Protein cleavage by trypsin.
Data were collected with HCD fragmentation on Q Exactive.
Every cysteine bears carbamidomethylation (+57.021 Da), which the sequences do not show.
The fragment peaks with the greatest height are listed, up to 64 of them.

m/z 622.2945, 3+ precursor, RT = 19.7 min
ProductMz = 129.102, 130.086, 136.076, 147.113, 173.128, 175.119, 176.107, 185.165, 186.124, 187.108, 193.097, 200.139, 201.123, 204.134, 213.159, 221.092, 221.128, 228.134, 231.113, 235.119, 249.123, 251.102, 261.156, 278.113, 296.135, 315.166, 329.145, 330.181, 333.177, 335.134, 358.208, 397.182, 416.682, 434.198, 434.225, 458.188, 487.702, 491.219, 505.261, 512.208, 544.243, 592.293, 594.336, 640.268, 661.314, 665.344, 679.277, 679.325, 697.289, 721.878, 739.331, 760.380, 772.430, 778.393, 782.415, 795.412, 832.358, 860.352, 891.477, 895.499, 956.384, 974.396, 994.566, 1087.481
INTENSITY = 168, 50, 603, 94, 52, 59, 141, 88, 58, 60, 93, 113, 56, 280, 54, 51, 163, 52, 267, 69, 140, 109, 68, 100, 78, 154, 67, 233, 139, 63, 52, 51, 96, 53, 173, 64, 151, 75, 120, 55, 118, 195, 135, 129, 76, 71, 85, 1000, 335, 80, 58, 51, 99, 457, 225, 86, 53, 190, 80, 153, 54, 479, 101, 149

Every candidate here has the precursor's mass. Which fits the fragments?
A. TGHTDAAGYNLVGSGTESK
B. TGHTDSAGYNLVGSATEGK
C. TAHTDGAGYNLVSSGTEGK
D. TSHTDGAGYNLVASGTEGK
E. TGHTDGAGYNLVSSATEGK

TGHTDGAGYNLVSSATEGK, choice E.

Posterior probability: 99%
Annotation: y1-H2O 129.102, y1-NH3 130.086, immonium Y 136.076, y1 147.113, int(LV-CO) 185.165, y2-H2O 186.124, y2-NH3 187.108, int(GY-CO) 193.097, int(NL-CO) 200.139, y2 204.134, int(LV) 213.159, int(GY) 221.092, int(NL) 228.134, int(YN) 278.113, b3 296.135, y3-H2O 315.166, y3 333.177, int(GYN) 335.134, b4 397.182, y4 434.225, b10++ 487.702, y5 505.261, b5 512.208, b11++ 544.243, y6 592.293, b7 640.268, y7-H2O 661.314, b8-H2O 679.277, y7 679.325, b8 697.289, y8-H2O 760.380, y8 778.393, a9 832.358, b9 860.352, y9 891.477, b10-H2O 956.384, b10 974.396, b11 1087.481
Likely also present: FTVLTSPHVNK/2 at m/z 621.85, with b2 249.123, y2 261.156, y5 594.336, y7 782.415, y8 895.499, y9 994.566